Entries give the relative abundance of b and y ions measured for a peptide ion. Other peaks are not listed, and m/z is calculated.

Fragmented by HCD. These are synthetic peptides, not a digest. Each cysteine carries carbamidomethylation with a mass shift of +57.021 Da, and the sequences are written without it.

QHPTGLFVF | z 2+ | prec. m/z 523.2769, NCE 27
166.086(0.660) = y1, 265.155(0.230) = y2, 266.125(0.040) = b2, 317.669(0.010) = b6++
391.203(0.120) = b7++, 412.223(0.020) = y3, 440.737(0.050) = b8++, 521.247(0.010) = b5
634.331(0.300) = b6, 781.399(1.000) = b7, 880.468(0.360) = b8

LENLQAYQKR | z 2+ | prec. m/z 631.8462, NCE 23
175.119(0.150) = y1, 243.134(0.220) = b2, 303.214(0.080) = y2, 357.177(0.430) = b3
431.272(0.100) = y3, 453.761(0.080) = y7++, 470.261(0.140) = b4, 510.783(1.000) = y8++
575.304(0.270) = y9++, 594.336(0.240) = y4, 598.320(0.100) = b5, 665.373(0.530) = y5
669.357(0.080) = b6, 793.432(0.710) = y6, 906.516(0.190) = y7, 960.479(0.060) = b8
1020.559(0.450) = y8, 1088.573(0.060) = b9

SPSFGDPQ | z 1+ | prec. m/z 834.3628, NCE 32
147.076(0.080) = y1, 185.092(0.170) = b2, 244.129(1.000) = y2, 272.124(0.100) = b3
359.156(0.090) = y3, 419.193(0.030) = b4, 476.214(0.050) = b5, 563.246(0.050) = y5
591.241(0.430) = b6, 747.331(0.030) = y7

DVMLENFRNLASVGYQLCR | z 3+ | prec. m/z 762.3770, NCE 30
175.119(0.090) = y1, 215.103(0.430) = b2, 335.150(0.080) = y2, 346.143(0.290) = b3
370.181(0.020) = y5++, 448.234(0.130) = y3, 459.227(0.060) = b4, 560.266(0.290) = b9++
576.292(0.170) = y4, 616.808(0.110) = b10++, 652.327(0.030) = b11++, 718.875(0.090) = y12++
739.356(0.300) = y5, 792.409(0.120) = y13++, 796.377(1.000) = y6, 849.431(0.240) = y14++
895.445(0.190) = y7, 913.952(0.590) = y15++, 970.494(0.540) = y16++, 982.477(0.580) = y8
1036.014(0.630) = y17++, 1053.515(0.180) = y9, 1119.525(0.140) = b9, 1232.609(0.040) = b10
1303.646(0.110) = b11, 1390.678(0.080) = b12

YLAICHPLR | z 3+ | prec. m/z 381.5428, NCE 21
175.119(0.020) = y1, 193.132(0.010) = y3++, 261.661(0.020) = y4++, 277.155(0.110) = b2
341.676(0.190) = y5++, 385.256(0.140) = y3, 398.218(0.130) = y6++, 433.737(1.000) = y7++
490.279(0.260) = y8++, 522.315(0.080) = y4, 682.345(0.100) = y5, 795.429(0.010) = y6

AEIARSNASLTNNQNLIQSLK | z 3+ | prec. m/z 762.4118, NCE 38
147.113(0.540) = y1, 201.087(0.610) = b2, 260.197(0.250) = y2, 314.171(0.100) = b3
347.229(0.820) = y3, 371.696(0.030) = b7++, 385.208(0.050) = b4, 407.214(0.130) = b8++
450.730(0.070) = b9++, 475.287(0.780) = y4, 541.309(0.210) = b5, 557.796(0.040) = b11++
588.372(0.630) = y5, 701.456(0.350) = y6, 735.868(0.040) = b14++, 742.384(0.340) = b7
813.421(0.520) = b8, 815.499(0.450) = y7, 900.453(1.000) = b9, 943.557(0.120) = y8
986.532(0.300) = y18++, 1013.537(0.560) = b10, 1057.600(0.160) = y9, 1114.585(0.200) = b11
1171.643(0.120) = y10, 1228.628(0.180) = b12, 1272.691(0.050) = y11, 1342.671(0.040) = b13

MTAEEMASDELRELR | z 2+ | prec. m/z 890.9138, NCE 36
175.119(0.720) = y1, 233.095(0.310) = b2, 288.203(1.000) = y2, 304.133(0.120) = b3
417.246(0.220) = y3, 433.175(0.230) = b4, 465.754(0.060) = y7++, 509.270(0.050) = y8++
544.788(0.100) = y9++, 562.218(0.210) = b5, 573.347(0.020) = y4, 610.309(0.450) = y10++
674.830(0.330) = y11++, 686.431(0.210) = y5, 693.258(0.060) = b6, 739.351(0.070) = y12++
764.295(0.020) = b7, 774.870(0.240) = y13++, 815.473(0.380) = y6, 825.394(0.200) = y14++
930.500(0.030) = y7, 1017.532(0.120) = y8, 1088.569(0.140) = y9, 1219.610(0.080) = y10
1348.653(0.030) = y11, 1364.582(0.060) = b12, 1493.625(0.130) = b13, 1606.709(0.050) = b14

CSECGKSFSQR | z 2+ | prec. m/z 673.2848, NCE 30
175.119(0.310) = y1, 248.070(0.370) = b2, 303.178(0.080) = y2, 377.113(0.410) = b3
390.210(0.310) = y3, 485.232(0.370) = y8++, 537.278(0.300) = y4, 549.753(0.320) = y9++
593.269(0.440) = y10++, 624.310(1.000) = y5, 752.405(0.330) = y6, 809.426(0.790) = y7
969.457(0.780) = y8, 1098.500(0.420) = y9

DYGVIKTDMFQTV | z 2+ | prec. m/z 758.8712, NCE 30
118.086(0.140) = y1, 219.134(0.950) = y2, 279.098(0.380) = b2, 336.119(1.000) = b3
347.193(0.090) = y3, 435.187(0.510) = b4, 548.271(0.170) = b5, 585.779(0.040) = b10++
649.808(0.040) = b11++, 676.366(0.050) = b6, 700.332(0.110) = b12++, 777.414(0.080) = b7
892.441(0.260) = b8, 969.471(0.120) = y8, 1023.482(0.400) = b9, 1082.555(0.230) = y9
1170.550(0.230) = b10, 1238.645(0.050) = y11, 1298.609(0.100) = b11

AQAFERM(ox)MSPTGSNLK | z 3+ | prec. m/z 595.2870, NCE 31
147.113(0.090) = y1, 200.103(0.370) = b2, 260.197(0.040) = y2, 271.140(0.090) = b3
358.701(0.040) = y7++, 374.240(0.020) = y3, 518.293(0.040) = y5, 619.305(0.070) = y11++
683.826(0.100) = y12++, 716.394(0.090) = y7, 757.361(0.330) = y13++, 792.879(1.000) = y14++
803.426(0.030) = y8

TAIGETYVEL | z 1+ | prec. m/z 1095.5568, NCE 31
173.092(0.862) = b2, 261.145(0.310) = y2, 286.176(0.604) = b3, 343.198(0.604) = b4
360.213(0.362) = y3, 472.240(0.914) = b5, 573.288(0.741) = b6, 736.351(1.000) = b7
835.420(0.345) = b8

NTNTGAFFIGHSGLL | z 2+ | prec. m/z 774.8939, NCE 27
132.102(0.080) = y1, 216.098(1.000) = b2, 245.186(0.090) = y2, 330.141(0.130) = b3
389.239(0.050) = y4, 431.188(0.310) = b4, 488.210(0.050) = b5, 526.298(0.210) = y5
559.247(0.110) = b6, 583.320(0.830) = y6, 652.805(0.070) = b13++, 667.349(0.030) = y13++
696.404(0.430) = y7, 706.315(0.050) = b7, 709.347(0.140) = b14++, 717.872(0.060) = y14++
843.472(0.570) = y8, 853.384(0.040) = b8, 966.468(0.040) = b9, 990.541(0.660) = y9
1061.578(0.250) = y10, 1118.599(0.660) = y11, 1160.548(0.030) = b11, 1219.647(0.420) = y12
1304.602(0.070) = b13, 1333.690(0.390) = y13, 1417.686(0.030) = b14

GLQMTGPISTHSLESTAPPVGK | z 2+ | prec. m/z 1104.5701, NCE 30
171.113(0.030) = b2, 204.134(0.050) = y2, 299.171(0.130) = b3, 400.255(0.040) = y4
497.308(1.000) = y5, 531.260(0.050) = b5, 568.345(0.110) = y6, 756.425(0.050) = y8
810.933(0.130) = y16++, 839.444(0.200) = y17++, 889.968(0.190) = y18++, 955.488(0.100) = y19++
1019.517(0.050) = y20++, 1085.584(0.060) = y11, 1410.722(0.120) = y14, 1452.715(0.050) = b14
1620.859(0.060) = y16, 1677.881(0.090) = y17, 1711.832(0.270) = b17

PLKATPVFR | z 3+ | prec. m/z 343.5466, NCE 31
175.119(0.390) = y1, 211.144(0.140) = b2, 256.166(0.040) = b5++, 259.658(0.460) = y4++
304.692(0.040) = b6++, 322.187(1.000) = y2, 339.239(0.080) = b3, 409.748(0.040) = y7++
410.276(0.100) = b4, 421.256(0.870) = y3, 511.324(0.050) = b5, 518.309(0.930) = y4
619.356(0.050) = y5, 690.393(0.170) = y6